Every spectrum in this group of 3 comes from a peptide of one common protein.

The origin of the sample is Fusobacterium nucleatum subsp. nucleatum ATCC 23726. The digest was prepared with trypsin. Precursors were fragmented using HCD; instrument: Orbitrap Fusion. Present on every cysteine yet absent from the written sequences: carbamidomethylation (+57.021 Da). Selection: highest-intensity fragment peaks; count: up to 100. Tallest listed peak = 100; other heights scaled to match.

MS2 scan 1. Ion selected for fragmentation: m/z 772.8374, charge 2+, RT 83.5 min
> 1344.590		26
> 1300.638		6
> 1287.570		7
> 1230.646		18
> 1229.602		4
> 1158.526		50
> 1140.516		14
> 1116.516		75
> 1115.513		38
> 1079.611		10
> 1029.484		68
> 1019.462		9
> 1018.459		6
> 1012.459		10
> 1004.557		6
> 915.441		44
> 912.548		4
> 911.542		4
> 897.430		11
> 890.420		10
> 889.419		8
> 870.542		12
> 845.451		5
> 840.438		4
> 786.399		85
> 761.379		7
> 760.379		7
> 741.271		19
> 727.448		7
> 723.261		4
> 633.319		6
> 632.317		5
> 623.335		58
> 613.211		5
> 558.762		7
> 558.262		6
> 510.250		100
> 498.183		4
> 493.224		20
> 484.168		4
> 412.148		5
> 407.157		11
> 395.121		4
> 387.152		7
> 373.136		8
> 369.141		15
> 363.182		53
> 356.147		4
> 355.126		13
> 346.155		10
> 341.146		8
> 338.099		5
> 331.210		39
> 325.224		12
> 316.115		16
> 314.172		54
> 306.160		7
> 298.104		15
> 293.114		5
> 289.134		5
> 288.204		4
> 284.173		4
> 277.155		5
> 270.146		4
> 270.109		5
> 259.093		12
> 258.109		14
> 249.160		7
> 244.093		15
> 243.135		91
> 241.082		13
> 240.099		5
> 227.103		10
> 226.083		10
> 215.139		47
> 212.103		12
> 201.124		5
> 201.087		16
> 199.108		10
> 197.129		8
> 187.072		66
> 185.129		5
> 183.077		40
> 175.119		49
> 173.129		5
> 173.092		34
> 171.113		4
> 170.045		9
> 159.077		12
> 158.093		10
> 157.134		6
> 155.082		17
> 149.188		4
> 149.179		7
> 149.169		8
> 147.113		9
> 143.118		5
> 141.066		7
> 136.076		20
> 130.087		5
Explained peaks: 175.119: y1 +R | 306.160: y2 +M | 363.182: y3 +G | 510.250: y4 +F | 623.335: y5 +I | 786.399: y6 +Y | 915.441: y7 +E | 1029.484: y8 +N | 1158.526: y9 +E | 1287.570: y10 +E | 1344.590: y11 +G | 201.087: b2 +EA | 258.109: b3 +G | 387.152: b4 +E | 158.093: y1-NH3 | 289.134: y2-NH3 | 346.155: y3-NH3 | 493.224: y4-NH3 | 897.430: y7-H2O | 1012.459: y8-NH3 | 1140.516: y9-H2O | 183.077: b2-H2O | 240.099: b3-H2O | 369.141: b4-H2O | 498.183: b5-H2O | 613.211: b6-NH3 | 741.271: b7-H2O | 173.092: a2 | 159.077: int. GE-CO | 187.072: int. GE | 226.083: int. EN-H2O | 241.082: int. EE-H2O | 244.093: int. EN | 249.160: int. YI-CO | 259.093: int. EE | 277.155: int. YI | 293.114: int. EY | 298.104: int. GEE-H2O | 316.115: int. GEE | 355.126: int. EEN-H2O | 373.136: int. EEN | 407.157: int. NEY | 136.076: Y immonium
Candidate peptides:
* EAGEENEYIFGMR (0.99)

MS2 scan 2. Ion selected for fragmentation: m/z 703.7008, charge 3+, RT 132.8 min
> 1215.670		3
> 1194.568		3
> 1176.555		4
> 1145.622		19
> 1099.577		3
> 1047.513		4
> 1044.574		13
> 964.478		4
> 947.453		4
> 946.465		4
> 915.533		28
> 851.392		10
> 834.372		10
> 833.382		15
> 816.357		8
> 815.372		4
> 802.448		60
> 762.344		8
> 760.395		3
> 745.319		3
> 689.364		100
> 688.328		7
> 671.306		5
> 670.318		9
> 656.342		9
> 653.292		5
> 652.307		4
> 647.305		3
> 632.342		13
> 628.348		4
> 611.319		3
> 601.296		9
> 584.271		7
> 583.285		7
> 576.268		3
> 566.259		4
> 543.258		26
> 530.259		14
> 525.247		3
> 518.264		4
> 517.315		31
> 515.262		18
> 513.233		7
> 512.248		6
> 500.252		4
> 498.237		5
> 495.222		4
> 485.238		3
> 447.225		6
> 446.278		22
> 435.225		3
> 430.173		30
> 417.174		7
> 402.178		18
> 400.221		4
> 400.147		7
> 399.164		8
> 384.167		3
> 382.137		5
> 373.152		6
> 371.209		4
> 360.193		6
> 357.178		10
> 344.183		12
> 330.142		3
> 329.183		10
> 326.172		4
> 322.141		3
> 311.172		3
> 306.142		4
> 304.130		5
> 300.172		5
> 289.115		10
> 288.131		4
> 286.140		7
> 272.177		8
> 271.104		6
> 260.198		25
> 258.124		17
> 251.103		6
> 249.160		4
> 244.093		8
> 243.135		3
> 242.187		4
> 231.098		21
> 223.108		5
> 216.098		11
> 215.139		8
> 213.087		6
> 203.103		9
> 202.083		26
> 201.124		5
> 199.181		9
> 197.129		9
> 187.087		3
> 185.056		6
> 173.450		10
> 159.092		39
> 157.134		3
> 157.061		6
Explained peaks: 260.198: y2 +IK | 446.278: y3 +W | 517.315: y4 +A | 632.342: y5 +D | 689.364: y6 +G | 802.448: y7 +I | 915.533: y8 +L | 1044.574: y9 +E | 1145.622: y10 +T | 202.083: b2 +SN | 289.115: b3 +S | 417.174: b4 +Q | 530.259: b5 +L | 601.296: b6 +A | 688.328: b7 +S | 851.392: b8 +Y | 964.478: b9 +I | 1194.568: b11 +TE | 242.187: y2-H2O | 185.056: b2-NH3 | 271.104: b3-H2O | 399.164: b4-H2O | 400.147: b4-NH3 | 512.248: b5-H2O | 513.233: b5-NH3 | 583.285: b6-H2O | 584.271: b6-NH3 | 670.318: b7-H2O | 671.306: b7-NH3 | 833.382: b8-H2O | 834.372: b8-NH3 | 946.465: b9-H2O | 947.453: b9-NH3 | 1047.513: b10-H2O | 1176.555: b11-H2O | 197.129: int. IT-H2O | 203.103: int. TE-CO | 213.087: int. TE-H2O | 215.139: int. IT | 216.098: int. SQ | 223.108: int. SY-CO | 231.098: int. TE | 243.135: int. EL | 244.093: int. GDA | 251.103: int. SY | 258.124: int. AW | 272.177: int. WI-CO | 286.140: int. IGD | 300.172: int. WI | 304.130: int. ASY-H2O | 311.172: int. SQL-H2O | 322.141: int. ASY | 326.172: int. ITE-H2O | 329.183: int. SQL | 330.142: int. NSQ | 344.183: int. ITE | 357.178: int. IGDA | 371.209: int. AWI | 373.152: int. DAW | 400.221: int. SQLA | 430.173: int. GDAW | 435.225: int. LASY | 159.092: W immonium
Candidate peptides:
* SNSQLASYITELIGDAWIK (0.99)

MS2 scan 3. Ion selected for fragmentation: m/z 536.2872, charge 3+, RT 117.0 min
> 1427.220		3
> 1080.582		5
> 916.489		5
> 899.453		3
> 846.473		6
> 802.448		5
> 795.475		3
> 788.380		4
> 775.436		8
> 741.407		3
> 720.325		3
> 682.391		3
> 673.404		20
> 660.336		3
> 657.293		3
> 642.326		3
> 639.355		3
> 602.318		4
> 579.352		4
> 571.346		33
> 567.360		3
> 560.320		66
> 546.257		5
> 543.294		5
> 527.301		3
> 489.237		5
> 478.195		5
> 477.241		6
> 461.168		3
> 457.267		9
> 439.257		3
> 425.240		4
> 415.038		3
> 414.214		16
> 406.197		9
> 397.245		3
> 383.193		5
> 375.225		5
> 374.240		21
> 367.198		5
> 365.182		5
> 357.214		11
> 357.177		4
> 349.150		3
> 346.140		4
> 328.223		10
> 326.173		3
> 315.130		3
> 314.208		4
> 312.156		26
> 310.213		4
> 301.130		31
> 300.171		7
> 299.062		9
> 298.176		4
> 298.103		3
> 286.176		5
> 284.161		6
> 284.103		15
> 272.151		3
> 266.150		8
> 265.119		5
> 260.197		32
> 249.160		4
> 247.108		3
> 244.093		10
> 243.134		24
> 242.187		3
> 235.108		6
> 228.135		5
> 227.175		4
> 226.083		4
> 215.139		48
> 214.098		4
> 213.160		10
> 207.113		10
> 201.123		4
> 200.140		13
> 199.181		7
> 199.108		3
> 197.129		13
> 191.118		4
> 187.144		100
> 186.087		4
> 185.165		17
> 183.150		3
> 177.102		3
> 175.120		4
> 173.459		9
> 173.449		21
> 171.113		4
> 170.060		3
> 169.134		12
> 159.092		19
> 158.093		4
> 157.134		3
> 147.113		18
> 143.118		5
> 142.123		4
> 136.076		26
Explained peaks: 147.113: y1 +K | 260.197: y2 +I | 374.240: y3 +N | 560.320: y4 +W | 673.404: y5 +I | 802.448: y6 +E | 916.489: y7 +N | 215.139: b2 +TI | 328.223: b3 +L | 457.267: b4 +E | 242.187: y2-H2O | 357.214: y3-NH3 | 543.294: y4-NH3 | 272.151: y4-NH3^2 | 197.129: b2-H2O | 310.213: b3-H2O | 439.257: b4-H2O | 602.318: b5-H2O | 788.380: b7-NH3 | 187.144: a2 | 158.093: int. AN-CO | 186.087: int. AN | 199.181: int. IL-CO | 200.140: int. NI-CO | 207.113: int. YA-CO | 226.083: int. NE-H2O | 227.175: int. IL | 228.135: int. NI | 235.108: int. YA | 243.134: int. LE | 244.093: int. NE | 300.171: int. IW | 301.130: int. WN | 315.130: int. ANE | 349.150: int. YAN | 357.177: int. NEI | 406.197: int. LEY | 414.214: int. IWN | 478.195: int. EYAN | 527.301: int. IWNI | 136.076: Y immonium | 159.092: W immonium
Candidate peptides:
* TILEYANEIWNIK (0.99)

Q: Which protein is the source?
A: Alpha-1,4 glucan phosphorylase (glgP, D5RDL7).

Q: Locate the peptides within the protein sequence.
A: SNSQLASYITELIGDAWIK (475-493), EAGEENEYIFGMR (682-694), TILEYANEIWNIK (797-809).

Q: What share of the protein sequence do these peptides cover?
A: 6% (45 of 814 residues).